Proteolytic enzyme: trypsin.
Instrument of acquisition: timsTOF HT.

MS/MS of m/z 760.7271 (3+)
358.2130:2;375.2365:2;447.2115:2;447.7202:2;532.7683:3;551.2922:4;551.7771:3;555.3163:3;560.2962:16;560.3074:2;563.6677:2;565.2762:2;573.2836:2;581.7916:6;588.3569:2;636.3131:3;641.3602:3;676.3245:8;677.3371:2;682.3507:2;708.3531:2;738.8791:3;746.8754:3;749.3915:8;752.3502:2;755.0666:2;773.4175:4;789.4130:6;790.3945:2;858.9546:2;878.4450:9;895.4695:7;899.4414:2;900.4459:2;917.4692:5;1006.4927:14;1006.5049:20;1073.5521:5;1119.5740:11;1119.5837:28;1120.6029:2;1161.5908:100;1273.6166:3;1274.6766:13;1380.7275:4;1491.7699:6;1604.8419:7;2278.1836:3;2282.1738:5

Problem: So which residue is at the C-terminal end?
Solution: R (arginine).

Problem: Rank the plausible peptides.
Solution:
1. GQHEIALEQLPFQLDDASLR (prob. 99%)

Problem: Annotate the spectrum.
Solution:
375.2365: y3 +SLR
676.3245: y6 +DDA
789.4130: y7 +L
917.4692: y8 +Q
532.7683: y9 2+ +F
1161.5908: y10 +P
1274.6766: y11 +L
565.2762: b5
636.3131: b6 +A
749.3915: b7 +L
878.4450: b8 +E
1006.4927: b9 +Q
1119.5837: b10 +L
560.2962: b10 2+
682.3507: b12 2+ +PF
1491.7699: b13 +Q
1604.8419: b14 +L
358.2130: y3-NH3
900.4459: y8-NH3
551.2922: b10-H2O 2+
551.7771: b10-NH3 2+

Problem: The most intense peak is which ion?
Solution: At m/z 1161.5908 the ion is y10, which denotes the last 10 residues (PFQLDDASLR), charge 1+.

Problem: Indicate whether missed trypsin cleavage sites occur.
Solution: None were missed.